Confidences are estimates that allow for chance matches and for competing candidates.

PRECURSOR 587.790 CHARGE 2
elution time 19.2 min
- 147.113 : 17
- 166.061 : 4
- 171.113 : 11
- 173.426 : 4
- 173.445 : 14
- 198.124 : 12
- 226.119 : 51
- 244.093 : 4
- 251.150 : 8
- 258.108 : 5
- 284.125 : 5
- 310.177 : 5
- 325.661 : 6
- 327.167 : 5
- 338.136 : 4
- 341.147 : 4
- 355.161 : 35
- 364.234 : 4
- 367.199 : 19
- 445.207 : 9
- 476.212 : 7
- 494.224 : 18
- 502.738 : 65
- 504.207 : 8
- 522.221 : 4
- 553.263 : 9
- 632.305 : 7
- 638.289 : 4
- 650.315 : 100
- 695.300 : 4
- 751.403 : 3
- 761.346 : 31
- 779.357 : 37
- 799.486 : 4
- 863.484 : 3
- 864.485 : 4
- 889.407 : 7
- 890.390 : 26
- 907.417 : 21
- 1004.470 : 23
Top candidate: VAPQEPGEGYK, 0.99
Modified residues: none
Chemical formula: C52H79N13O18
Calculated mass: 1173.5666 Da
Explained intensity: 88%
Bonds covered: 8 of 10
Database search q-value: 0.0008
Source protein: Elongation factor G (fusA, Q18CF4)
Residues: 511-521
Residues the ladder does not order: V1-A2, G7-E8
Assignments: 147.113 y1; 171.113 b2; 198.124 PQ-28 internal; 226.119 PQ internal; 244.093 GEG internal; 258.108 QE internal; 284.125 EPG internal; 310.177 y2; 325.661 y6^2; 341.147 PGEG internal; 355.161 PQE internal; 367.199 y3; 445.207 y8-18^2; 494.224 y9-17^2; 502.738 y9^2; 504.207 PGEGY internal; 553.263 y5; 632.305 y6-18; 650.315 y6; 761.346 y7-18; 779.357 y7; 889.407 y8-18; 890.390 y8-17; 907.417 y8; 1004.470 y9

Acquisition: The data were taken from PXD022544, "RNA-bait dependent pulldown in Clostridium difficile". Origin (species): Clostridioides difficile 630. The sample: strain: 630; material: cell lysate; extract: RNA-bait pull-down eluate (streptavidin beads). The peptides result from digestion with trypsin. Acquired on Orbitrap Fusion with HCD.